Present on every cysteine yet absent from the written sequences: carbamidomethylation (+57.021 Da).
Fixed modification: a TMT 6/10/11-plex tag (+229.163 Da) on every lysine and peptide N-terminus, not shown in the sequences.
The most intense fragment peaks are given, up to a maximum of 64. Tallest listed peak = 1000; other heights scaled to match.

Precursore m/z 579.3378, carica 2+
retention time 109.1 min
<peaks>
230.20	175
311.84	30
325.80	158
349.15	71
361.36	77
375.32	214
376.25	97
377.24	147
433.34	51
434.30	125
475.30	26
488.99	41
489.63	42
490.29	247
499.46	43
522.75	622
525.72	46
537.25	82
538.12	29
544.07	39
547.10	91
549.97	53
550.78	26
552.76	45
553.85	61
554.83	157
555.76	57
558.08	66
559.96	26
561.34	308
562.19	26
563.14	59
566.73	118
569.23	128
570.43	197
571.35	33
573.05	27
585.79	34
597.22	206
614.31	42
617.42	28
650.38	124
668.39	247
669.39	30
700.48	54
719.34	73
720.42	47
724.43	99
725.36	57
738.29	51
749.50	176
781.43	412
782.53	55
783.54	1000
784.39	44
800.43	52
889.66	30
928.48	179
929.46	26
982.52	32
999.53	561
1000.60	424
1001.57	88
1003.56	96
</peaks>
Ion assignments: [(349.15, "a1"), (376.25, "y1"), (377.24, "b1"), (433.34, "y2"), (434.30, "b2"), (490.29, "y3"), (561.34, "y4"), (562.19, "y4+i"), (569.23, "a3"), (570.43, "prec-H2O(2+)"), (597.22, "b3"), (650.38, "b4-H2O"), (668.39, "b4"), (669.39, "b4+i"), (724.43, "y5"), (725.36, "b5"), (781.43, "y6")]
Top hit: FGYAGGK
Certainty: near certain, 99%
Runners-up: none in contention
PTMs: only the fixed ones
Share of listed intensity explained: 32%
Precursor neutral mass: 1156.661 Da
Cleavage: one end was not made by the enzyme
Order taken from the database: none

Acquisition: Taxonomy: Rattus norvegicus. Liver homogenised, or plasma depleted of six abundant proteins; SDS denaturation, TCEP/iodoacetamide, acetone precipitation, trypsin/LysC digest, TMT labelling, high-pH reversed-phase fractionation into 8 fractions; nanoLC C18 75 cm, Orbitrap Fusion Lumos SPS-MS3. The sample: strain: Han Wistar (RjHan:WI); time: 12 weeks on diet; diet: CDAA and CSAA animals mixed in one TMT plex. Digestion protease: trypsin. Tandem mass spectra were obtained on Orbitrap Fusion Lumos by means of CID fragmentation. MS2 resolution: low (0.5 m/z tolerance).